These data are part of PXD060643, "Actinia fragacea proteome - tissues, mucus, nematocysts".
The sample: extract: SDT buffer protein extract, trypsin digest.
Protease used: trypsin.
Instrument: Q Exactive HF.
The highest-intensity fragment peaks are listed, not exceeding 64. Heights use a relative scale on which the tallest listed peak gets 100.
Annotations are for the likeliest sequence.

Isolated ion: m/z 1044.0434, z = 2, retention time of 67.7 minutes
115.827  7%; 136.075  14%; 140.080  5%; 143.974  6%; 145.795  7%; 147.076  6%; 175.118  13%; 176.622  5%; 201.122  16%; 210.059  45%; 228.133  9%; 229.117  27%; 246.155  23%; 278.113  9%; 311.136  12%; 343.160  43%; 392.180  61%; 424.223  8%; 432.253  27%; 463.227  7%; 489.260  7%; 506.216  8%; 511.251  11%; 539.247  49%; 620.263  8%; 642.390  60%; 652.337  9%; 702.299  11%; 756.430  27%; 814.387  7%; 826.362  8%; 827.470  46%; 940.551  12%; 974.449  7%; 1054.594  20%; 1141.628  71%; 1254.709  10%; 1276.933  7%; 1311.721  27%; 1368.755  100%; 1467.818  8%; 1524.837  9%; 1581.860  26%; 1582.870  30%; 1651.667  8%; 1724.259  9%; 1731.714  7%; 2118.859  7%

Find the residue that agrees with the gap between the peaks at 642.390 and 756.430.
The step is 114.040; asparagine (N) has residue mass 114.043 and matches it.

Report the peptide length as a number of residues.
It has 21 residues.

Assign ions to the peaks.
y1 175.118, y2 246.155, y4 432.253, y6 642.390, y7 756.430, y8 827.470, y9 940.551, y10 1054.594, y11 1141.628, y12 1254.709, y13 1311.721, y14 1368.755, y15 1467.818, y16 1524.837, y17 1581.860, b2 229.117, b3 343.160, b4 506.216, b6 620.263, b7-17 702.299, a2 201.122, LN internal 228.133, NY internal 278.113, Y immonium 136.075, y17 iso1 1582.870

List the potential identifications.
{"DLNYGGVGGISNIANPISVAR": "secure, 99%"}

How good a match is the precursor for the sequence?
The deviation from the calculated m/z of 1044.0476 is -4.1 ppm.